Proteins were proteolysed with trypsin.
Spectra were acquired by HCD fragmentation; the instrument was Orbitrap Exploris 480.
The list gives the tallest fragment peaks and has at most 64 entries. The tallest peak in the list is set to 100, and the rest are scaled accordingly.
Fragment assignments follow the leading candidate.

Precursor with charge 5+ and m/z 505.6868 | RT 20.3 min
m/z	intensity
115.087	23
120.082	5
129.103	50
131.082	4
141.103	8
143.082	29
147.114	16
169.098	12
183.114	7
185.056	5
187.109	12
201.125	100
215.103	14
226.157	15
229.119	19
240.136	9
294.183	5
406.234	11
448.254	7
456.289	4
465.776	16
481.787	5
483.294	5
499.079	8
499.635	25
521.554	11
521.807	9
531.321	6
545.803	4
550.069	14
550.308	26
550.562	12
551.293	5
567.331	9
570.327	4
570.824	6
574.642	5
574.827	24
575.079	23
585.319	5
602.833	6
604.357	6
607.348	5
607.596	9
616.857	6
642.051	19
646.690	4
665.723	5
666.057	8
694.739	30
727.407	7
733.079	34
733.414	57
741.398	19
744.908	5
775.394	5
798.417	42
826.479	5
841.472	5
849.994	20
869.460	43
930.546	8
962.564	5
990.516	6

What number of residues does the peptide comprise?
Length: 23 residues.

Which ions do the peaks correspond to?
147.114 [y_1+ +K], 531.321 [y_5+], 775.394 [y_7+ +ED], 990.516 [y_9+ +SK], 744.908 [y_13++], 849.994 [y_15++ +PI], 962.564 [y_17++ +PK], 642.051 [y_17+++], 665.723 [y_18+++ +A], 694.739 [y_19+++ +S], 733.079 [y_20+++ +D], 229.119 [b_2+ +DL], 129.103 [y_1-H2O+], 607.348 [y_11-H2O++], 841.472 [y_15-NH3++], 201.125 [a_2+], 666.057 [y_18+++ iso1], 733.414 [y_20+++ iso1]

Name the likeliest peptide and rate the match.
  DLVDSAPKPIKEKISKEDAEALK	high, 99%

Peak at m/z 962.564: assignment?
It is y_17++ at m/z 962.564: the last 17 residues (PKPIKEKISKEDAEALK), charge 2+.

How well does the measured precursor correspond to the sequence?
Calculated m/z: 505.6832; error: +7.1 ppm.

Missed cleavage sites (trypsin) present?
Cleavage was missed after K11, K13 and K16, for a total of 3.